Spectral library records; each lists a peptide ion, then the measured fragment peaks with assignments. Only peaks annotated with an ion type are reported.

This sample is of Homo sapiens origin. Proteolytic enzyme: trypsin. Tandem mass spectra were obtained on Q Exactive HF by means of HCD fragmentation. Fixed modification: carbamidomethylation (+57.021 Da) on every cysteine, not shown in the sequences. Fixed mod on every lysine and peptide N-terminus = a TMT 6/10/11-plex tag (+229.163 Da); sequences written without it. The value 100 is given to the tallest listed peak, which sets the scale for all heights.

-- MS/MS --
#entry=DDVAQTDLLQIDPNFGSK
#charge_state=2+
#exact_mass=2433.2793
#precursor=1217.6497
        Mass    INTENSITY   annotation
======================================
      212.10            6       int PN
      213.09            3       int DP
      230.17           61    whole tag
      242.15            4       int LQ
      327.13            2      int DPN
      330.17            3      int TDL
      345.20           18           b1
      359.17            3      int PNF
      376.28           29           y1
      442.22            3        b2-18
      460.22          100           b2
      463.31           15           y2
      520.33           28           y3
      531.30            6           a3
      559.29           39           b3
      602.33           10           a4
      630.33           32           b4
      667.40           16           y4
      730.39            6           a5
      758.39           20           b5
      764.41            4        y5-17
      781.44           10           y5
      859.43            4           b6
      860.48            5        y6-18
      861.47            5        y6-17
      878.49           91           y6
      956.45            8        b7-18
      957.44            5        b7-17
      974.46           60           b7
      993.52           10           y7
     1059.55            3           a8
     1087.55           18           b8
     1106.60            3           y8
     1200.63            7           b9
     1328.69            8          b10
     1347.74            3          y10
     1556.80            5          b12
Confidence in the match: almost certain, 99%

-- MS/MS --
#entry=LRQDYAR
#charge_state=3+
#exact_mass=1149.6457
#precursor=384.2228
        Mass    INTENSITY   annotation
======================================
      112.09           14 immonium R-17
      136.08            5   immonium Y
      157.11            2        y1-18
      158.09           21        y1-17
      175.12          100           y1
      229.13            1        y2-17
      230.17           26    whole tag
      246.16            1           y2
      250.18            1        b2^2+
      343.25            2           b1
      371.72            4        b4^2+
      409.22            3           y3
      482.33            2        b2-17
      524.25            1           y4
      635.28            1        y5-17
Confidence in the match: almost certain, 99%

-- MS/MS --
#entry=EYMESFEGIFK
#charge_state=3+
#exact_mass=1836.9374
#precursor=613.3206
        Mass    INTENSITY   annotation
======================================
      120.08          100   immonium F
      136.08           31   immonium Y
      143.12           11    int GI-28
      169.06            2    int EG-18
      171.11            2       int GI
      187.07            4       int EG
      207.11            8    int SF-28
      230.17           42    whole tag
      235.11            2       int SF
      249.12            4    int FE-28
      277.12            7       int FE
      331.22            9           a1
      334.14            2      int FEG
      359.21           21           b1
      359.25            2        y1-17
      376.28           58           y1
      494.28            7           a2
      522.28           33           b2
      523.34           75           y2
      625.32            7           a3
      636.43            5           y3
      653.32           26           b3
      693.45           18           y4
      754.37           10           a4
      782.36           36           b4
      804.48            3        y5-18
      822.49            3           y5
      841.40            7           a5
      851.38           26        b5-18
      869.39           29           b5
      988.47            5           a6
      998.45            3        b6-18
     1016.46            5           b6
     1145.50            4           b7
     1202.52            5           b8
Confidence in the match: almost certain, 99%

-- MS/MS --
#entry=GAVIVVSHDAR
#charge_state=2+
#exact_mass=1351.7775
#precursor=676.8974
        Mass    INTENSITY   annotation
======================================
      110.07           24   immonium H
      112.09            4 immonium R-17
      157.11            2        y1-18
      158.09           11        y1-17
      175.12           30           y1
      187.11            3       int VS
      197.10            2    int SH-28
      207.09            1    int SH-18
      213.16            1       int VI
      225.10            9       int SH
      228.15            1        y2-18
      229.13            7        y2-17
      230.17           29    whole tag
      246.16          100           y2
      253.09           11       int HD
      259.20            5           a1
      287.19           12           b1
      322.11            3   int SHD-18
      324.13            2      int HDA
      330.23           12           a2
      340.13           10      int SHD
      344.16            3        y3-17
      358.23           29           b2
      361.18            4           y3
      411.16            2     int SHDA
      429.30           10           a3
      439.19            5     int VSHD
      457.30           43           b3
      481.22            3        y4-17
      498.24            3           y4
      542.39            6           a4
      554.32            6        b9^2+
      568.25            3        y5-17
      570.38           49           b4
      585.27            5           y5
      641.46            5           a5
      668.38            2      p-17^2+
      669.45           45           b5
      684.34            5           y6
      740.52            2           a6
      768.52           20           b6
      783.41            7           y7
      827.56            1           a7
      837.54            6        b7-18
      855.55           14           b7
      896.49           10           y8
      995.56            5           y9
     1066.60            3          y10
     1107.64            7           b9
Confidence in the match: almost certain, 99%

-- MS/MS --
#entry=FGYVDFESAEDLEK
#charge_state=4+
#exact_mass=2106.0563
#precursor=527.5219
        Mass    INTENSITY   annotation
======================================
      120.08          100   immonium F
      136.08           22   immonium Y
      159.08           13       int SA
      173.09            4    int AE-28
      189.09            2    int ES-28
      199.07           10    int ES-18
      201.09           13       int AE
      201.12           11    int DL-28
      215.10            6       int VD
      215.14            3    int LE-28
      217.08            2       int ES
      227.07            7    int ED-18
      229.12            4       int DL
      230.17           54    whole tag
      235.11           33    int DF-28
      243.13            3       int LE
      244.16           10     y2-18^2+
      245.08            7       int ED
      249.12            6    int FE-28
      263.10           10       int DF
      270.11            5   int ESA-18
      277.12            8       int FE
      288.12            4      int ESA
      298.10            3   int AED-18
      316.11            8      int AED
      346.14            8   int FES-18
      349.24           12           a1
      359.25            2        y1-17
      364.15            2      int FES
      374.13            2   int DFE-18
      376.28           96           y1
      377.24           16           b1
      392.15            4      int DFE
      403.15            3     int SAED
      406.27            3           a2
      434.26           58           b2
      487.31           20        y2-18
      505.32           74           y2
      569.33           49           a3
      597.32           86           b3
      618.40           17           y3
      668.40            4           a4
      696.39           19           b4
      733.43           11           y4
      811.42           83           b5
      844.46            4        y5-18
      862.47            5           y5
      930.49            3           a6
      933.51            3           y6
      958.49           10           b6
     1020.54            2           y7
     1087.53            5           b7
     1156.55            2        b8-18
     1157.55            3   b8-18 iso1
Confidence in the match: almost certain, 99%

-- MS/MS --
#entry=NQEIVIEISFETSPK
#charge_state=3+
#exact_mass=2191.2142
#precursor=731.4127
        Mass    INTENSITY   annotation
======================================
      120.08           36   immonium F
      185.16            5    int IV-28
      201.12            5       int IS
      207.11           14    int SF-28
      213.16            5       int IV
      215.14            8    int EI-28
      225.12            4    int EI-18
      230.17           73    whole tag
      235.11            6       int SF
      237.17            6        y2^2+
      243.13           16       int EI
      249.12            4    int FE-28
      277.12            5       int FE
      342.20            4      int EIV
      344.21            5           b1
      376.28           81           y1
      472.27            8           b2
      473.33          100           y2
      560.36           17           y3
      573.32            4           a3
      601.31           51           b3
      661.41           22           y4
      686.40            7           a4
      714.40           76           b4
      772.44            5        y5-18
      785.47            5           a5
      790.45            9           y5
      813.47           84           b5
      926.55           28           b6
      937.52            5           y6
     1024.55            4           y7
     1027.60            3           a7
     1055.59           30           b7
     1237.70            5        b9-18
Confidence in the match: almost certain, 99%